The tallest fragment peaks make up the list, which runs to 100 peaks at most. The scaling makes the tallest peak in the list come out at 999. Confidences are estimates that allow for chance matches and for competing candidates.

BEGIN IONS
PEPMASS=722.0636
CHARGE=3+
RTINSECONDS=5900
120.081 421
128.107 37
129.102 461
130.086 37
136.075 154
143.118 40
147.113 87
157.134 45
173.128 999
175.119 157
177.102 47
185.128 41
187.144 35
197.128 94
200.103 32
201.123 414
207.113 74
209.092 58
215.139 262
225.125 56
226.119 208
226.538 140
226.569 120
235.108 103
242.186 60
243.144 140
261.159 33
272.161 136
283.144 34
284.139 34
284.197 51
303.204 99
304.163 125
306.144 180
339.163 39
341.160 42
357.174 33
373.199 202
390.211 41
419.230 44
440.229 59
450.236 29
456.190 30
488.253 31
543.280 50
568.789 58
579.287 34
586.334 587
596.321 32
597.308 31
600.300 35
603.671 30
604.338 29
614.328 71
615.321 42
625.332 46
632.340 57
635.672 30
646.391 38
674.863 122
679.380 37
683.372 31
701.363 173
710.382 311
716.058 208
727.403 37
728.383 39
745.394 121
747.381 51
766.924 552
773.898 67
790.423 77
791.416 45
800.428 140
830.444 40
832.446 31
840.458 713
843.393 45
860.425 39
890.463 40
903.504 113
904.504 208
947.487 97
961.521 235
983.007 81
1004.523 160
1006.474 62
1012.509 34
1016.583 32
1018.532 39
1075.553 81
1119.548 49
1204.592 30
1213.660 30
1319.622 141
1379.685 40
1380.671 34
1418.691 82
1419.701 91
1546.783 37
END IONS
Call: ELNKFLAVLLYDVGREER
Posterior probability: 0.99
Close rivals: -
PTMs: none
Precursor mass error: +0.1 ppm
Explained intensity: 42%
Protein: CRISPR system Cms protein Csm2 (Ferpe_1553, H9UDM7)
Organism: Fervidobacterium pennivorans
Ion assignments: {"175.119": "y1", "304.163": "y2", "745.394": "y6", "373.199": "y6(2+)", "860.425": "y7", "568.789": "y9(2+)", "625.332": "y10(2+)", "674.863": "y11(2+)", "710.382": "y12(2+)", "766.924": "y13(2+)", "840.458": "y14(2+)", "904.504": "y15(2+)", "961.521": "y16(2+)", "357.174": "b3", "632.340": "b5", "843.393": "y7-17", "1119.548": "y9-17", "225.125": "b2-18", "339.163": "b3-18", "614.328": "b5-18", "615.321": "b5-17", "727.403": "b6-18", "215.139": "a2", "716.058": "parent-18(3+)", "157.134": "int. LA-28", "185.128": "int. LA", "243.144": "int. NK", "261.159": "int. FL", "284.197": "int. LAV", "390.211": "int. NKF", "120.081": "immonium F", "136.075": "immonium Y"}
Another precursor seems to contribute: SIAYAIKVDEAGFVDPWGVK, charge 3, m/z 722.38; its peaks: y1 147.113, b2 201.123, b3 272.161, y3 303.204, y5 586.334, y6 701.363, y7 800.428, y9 1004.523, y10 1075.553, y11 1204.592, y12 1319.622, y13 1418.691, y14 1546.783

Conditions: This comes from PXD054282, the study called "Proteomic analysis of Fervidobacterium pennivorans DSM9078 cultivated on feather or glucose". Species sampled: Fervidobacterium pennivorans DSM 9078. Sample details: strain: DSM 9078; genome: CP003260. Peptides were generated by digestion with trypsin. Mass spectrometer used: Orbitrap Exploris 480.